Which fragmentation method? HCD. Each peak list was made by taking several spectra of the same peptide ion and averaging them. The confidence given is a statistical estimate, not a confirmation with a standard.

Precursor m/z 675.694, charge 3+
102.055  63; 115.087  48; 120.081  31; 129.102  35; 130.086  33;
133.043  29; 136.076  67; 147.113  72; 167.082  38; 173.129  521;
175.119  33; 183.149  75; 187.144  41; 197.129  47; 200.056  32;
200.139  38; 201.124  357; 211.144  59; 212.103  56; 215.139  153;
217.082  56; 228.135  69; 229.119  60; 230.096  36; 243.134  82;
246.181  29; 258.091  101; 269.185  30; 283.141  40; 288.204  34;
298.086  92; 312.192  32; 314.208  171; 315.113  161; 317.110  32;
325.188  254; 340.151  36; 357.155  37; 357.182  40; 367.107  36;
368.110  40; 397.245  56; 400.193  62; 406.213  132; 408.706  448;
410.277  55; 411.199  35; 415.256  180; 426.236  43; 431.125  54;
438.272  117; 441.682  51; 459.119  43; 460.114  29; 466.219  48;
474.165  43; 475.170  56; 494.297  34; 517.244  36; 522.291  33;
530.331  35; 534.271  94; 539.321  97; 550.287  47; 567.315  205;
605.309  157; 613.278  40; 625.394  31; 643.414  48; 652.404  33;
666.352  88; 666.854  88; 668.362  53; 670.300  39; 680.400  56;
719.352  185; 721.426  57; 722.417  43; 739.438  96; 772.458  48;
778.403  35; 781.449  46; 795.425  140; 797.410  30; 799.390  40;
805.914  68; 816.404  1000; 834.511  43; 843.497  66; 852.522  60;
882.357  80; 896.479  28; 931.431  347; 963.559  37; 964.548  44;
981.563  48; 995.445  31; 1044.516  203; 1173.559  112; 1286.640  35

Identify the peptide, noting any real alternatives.
SLLTPLNLEIDPNAQC[+57.0215]VK
Probability correct: 99%

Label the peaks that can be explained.
* 102.06 = E immonium
* 129.10 = y1-H2O
* 130.09 = y1-NH3
* 133.04 = C(cam) immonium
* 147.11 = y1
* 173.13 = a2
* 183.15 = PL-CO internal
* 187.14 = LT-CO internal
* 197.13 = LT-H2O internal
* 200.14 = LN-CO internal
* 201.12 = b2
* 211.14 = PL internal
* 212.10 = PN internal
* 215.14 = LT internal
* 228.14 = LN internal
* 229.12 = ID internal
* 243.13 = LE internal
* 246.18 = y2
* 283.14 = PNA internal
* 312.19 = LTP internal
* 314.21 = b3
* 325.19 = PLN internal
* 357.18 = NLE internal
* 397.25 = b4-H2O
* 400.19 = y7-NH3²⁺
* 406.21 = y3
* 408.71 = y7²⁺
* 411.20 = PNAQ internal
* 415.26 = b4
* 426.24 = TPLN internal
* 438.27 = PLNL internal
* 466.22 = y8²⁺
* 494.30 = b5-H2O
* 517.24 = y4-NH3
* 534.27 = y4
* 567.32 = PLNLE internal
* 605.31 = y5
* 625.39 = b6
* 670.30 = PNAQC[+57.0215]V internal
* 680.40 = PLNLEI internal
* 719.35 = y6
* 721.43 = b7-H2O
* 722.42 = b7-NH3
* 739.44 = b7
* 805.91 = y14²⁺
* 816.40 = y7
* 834.51 = b8-H2O
* 852.52 = b8
* 931.43 = y8
* 963.56 = b9-H2O
* 964.55 = b9-H2O+i
* 981.56 = b9
* 1044.52 = y9
* 1173.56 = y10
* 1286.64 = y11

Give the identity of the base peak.
m/z 816.404 is identified as y7, representing the last 7 residues (PNAQCVK), charge 1+.

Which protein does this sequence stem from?
Keratin, type II cuticular Hb3 (KRT83, P78385), residues 91 to 108; it is shared, with other genes numbering 3.